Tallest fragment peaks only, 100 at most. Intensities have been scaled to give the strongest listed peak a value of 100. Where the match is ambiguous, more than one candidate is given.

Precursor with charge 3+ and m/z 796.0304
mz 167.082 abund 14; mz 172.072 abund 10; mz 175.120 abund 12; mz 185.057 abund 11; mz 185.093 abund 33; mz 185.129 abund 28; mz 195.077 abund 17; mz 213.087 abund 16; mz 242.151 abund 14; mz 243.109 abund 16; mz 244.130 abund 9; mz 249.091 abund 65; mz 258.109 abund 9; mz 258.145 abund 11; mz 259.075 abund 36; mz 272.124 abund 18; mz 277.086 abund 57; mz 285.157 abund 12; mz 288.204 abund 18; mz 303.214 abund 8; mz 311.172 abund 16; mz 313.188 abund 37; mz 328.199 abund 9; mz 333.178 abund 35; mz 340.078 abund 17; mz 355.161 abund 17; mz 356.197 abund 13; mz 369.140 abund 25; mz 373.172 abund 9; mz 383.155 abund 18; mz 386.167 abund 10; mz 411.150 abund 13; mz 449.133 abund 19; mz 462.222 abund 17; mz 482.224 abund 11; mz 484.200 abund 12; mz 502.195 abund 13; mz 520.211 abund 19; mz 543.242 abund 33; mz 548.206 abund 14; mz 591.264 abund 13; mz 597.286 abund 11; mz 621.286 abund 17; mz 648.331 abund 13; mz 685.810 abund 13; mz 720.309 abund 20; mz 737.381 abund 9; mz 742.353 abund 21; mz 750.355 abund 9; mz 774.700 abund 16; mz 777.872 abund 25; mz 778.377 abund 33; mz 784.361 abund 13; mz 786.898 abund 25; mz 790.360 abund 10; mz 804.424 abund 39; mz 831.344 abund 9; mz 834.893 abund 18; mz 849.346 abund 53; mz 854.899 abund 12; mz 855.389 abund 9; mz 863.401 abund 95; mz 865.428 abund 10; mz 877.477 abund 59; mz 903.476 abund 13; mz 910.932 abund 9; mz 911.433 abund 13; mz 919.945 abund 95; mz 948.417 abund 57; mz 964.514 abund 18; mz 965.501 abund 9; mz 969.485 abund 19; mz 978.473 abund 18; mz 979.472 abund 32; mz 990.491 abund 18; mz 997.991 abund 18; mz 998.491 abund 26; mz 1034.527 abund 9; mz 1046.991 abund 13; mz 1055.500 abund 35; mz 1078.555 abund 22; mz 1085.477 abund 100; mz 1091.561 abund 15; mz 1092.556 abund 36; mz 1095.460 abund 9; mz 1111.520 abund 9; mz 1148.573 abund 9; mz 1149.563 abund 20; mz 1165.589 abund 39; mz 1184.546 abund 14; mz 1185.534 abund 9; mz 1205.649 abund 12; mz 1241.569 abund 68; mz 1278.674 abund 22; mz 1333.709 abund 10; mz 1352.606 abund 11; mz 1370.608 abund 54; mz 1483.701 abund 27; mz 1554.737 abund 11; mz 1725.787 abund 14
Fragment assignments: 172.072: int. GN, 185.129: int. AL, 213.087: b2-CH4SO, 243.109: int. GNA, 249.091: a2, 258.145: y2-H2O, 259.075: b2-H2O, 272.124: int. N(deam)GV, 277.086: b2, 285.157: int. LGN, 333.178: y3, 449.133: b4, 462.222: y4, 520.211: a5, 543.242: y9^2, 548.206: b5, 591.264: y5, 597.286: b6-CH4SO, 621.286: y11^2, 685.810: y12^2, 720.309: y6, 742.353: y13^2, 774.700: precursor-CH4SO^3, 777.872: y14^2, 778.377: y14^2 M+1, 790.360: precursor-NH3^3, 831.344: y7-H2O, 834.893: y15^2, 849.346: y7, 854.899: y16-NH3^2, 863.401: y16^2, 910.932: y17-H2O^2, 911.433: y17-NH3^2, 919.945: y17^2, 948.417: y8, 969.485: y18^2, 997.991: y19^2, 998.491: y19^2 M+1, 1046.991: y20-NH3^2, 1055.500: y20^2, 1085.477: y9, 1111.520: y21-NH3^2, 1184.546: y10, 1241.569: y11, 1352.606: y12-H2O, 1370.608: y12, 1483.701: y13, 1554.737: y14, 1725.787: y16
Candidate: M(ox)EN(deam)GVLGNALEGVHVEEEEGEK
How sure: 0.98
Modifications: oxidation on M1 and deamidation on N3
Molecular formula: C98H156N26O41S
Error: +2.2 ppm
Intensity explained: 61%
Cleavages seen: 18 of 21
From protein: Nuclear autoantigenic sperm protein (NASP, P49321)
Protein's organism: Homo sapiens
Observed mass: 2385.069 Da
Residues the ladder does not order: M1-E2, G20-K22

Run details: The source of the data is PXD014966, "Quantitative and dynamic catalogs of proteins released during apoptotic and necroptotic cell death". The analysed material came from Homo sapiens. The sample: time: 7 h; method: label-free. Cleaved with trypsin. Ions fragmented via HCD.